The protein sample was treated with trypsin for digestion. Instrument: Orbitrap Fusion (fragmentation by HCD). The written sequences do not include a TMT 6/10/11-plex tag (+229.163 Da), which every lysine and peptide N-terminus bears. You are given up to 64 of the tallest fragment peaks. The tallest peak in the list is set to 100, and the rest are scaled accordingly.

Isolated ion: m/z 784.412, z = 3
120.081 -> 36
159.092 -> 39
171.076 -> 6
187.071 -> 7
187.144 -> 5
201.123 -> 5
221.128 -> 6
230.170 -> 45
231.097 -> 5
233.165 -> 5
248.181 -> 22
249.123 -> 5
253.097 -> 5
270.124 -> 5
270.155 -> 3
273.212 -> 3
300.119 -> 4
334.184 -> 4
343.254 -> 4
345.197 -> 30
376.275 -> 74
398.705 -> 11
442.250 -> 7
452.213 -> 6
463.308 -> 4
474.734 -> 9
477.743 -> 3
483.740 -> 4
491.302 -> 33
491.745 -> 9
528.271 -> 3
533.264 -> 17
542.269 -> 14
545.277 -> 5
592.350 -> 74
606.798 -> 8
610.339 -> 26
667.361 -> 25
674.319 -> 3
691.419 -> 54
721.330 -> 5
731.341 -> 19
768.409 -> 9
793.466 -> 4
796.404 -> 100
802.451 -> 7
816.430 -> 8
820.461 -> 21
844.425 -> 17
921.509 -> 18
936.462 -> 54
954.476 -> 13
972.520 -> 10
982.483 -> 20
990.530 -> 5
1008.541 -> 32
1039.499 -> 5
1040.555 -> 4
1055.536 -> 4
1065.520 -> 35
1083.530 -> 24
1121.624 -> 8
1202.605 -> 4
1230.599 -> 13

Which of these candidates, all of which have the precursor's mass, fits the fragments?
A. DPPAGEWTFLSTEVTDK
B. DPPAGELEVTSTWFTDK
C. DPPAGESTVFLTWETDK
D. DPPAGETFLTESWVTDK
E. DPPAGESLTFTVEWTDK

Option A: DPPAGEWTFLSTEVTDK. b and y ions that find a matching peak: 16 for A, 8 for B, 10 for C, 9 for D and 8 for E.

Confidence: high
Peak identities: 796.404 -> b6, 376.275 -> y1, 592.350 -> y3, 691.419 -> y4, 230.170 -> tag ion, 159.092 -> Imm-W, 120.081 -> Imm-F, 1065.520 -> b8-H2O, 491.302 -> y2, 1008.541 -> y7, 345.197 -> b1, 610.339 -> b4, 667.361 -> b5, 1083.530 -> b8, 820.461 -> y5, 982.483 -> b7, 921.509 -> y6, 1230.599 -> b9, 768.409 -> a6, 1121.624 -> y8, 802.451 -> y5-H2O, 187.071 -> int(GE), 442.250 -> b2, 452.213 -> int(PPAGE), 221.128 -> int(TF-CO), 201.123 -> int(LS), 249.123 -> int(TF), 990.530 -> y7-H2O, 231.097 -> int(TE), 1202.605 -> a9, 1055.536 -> a8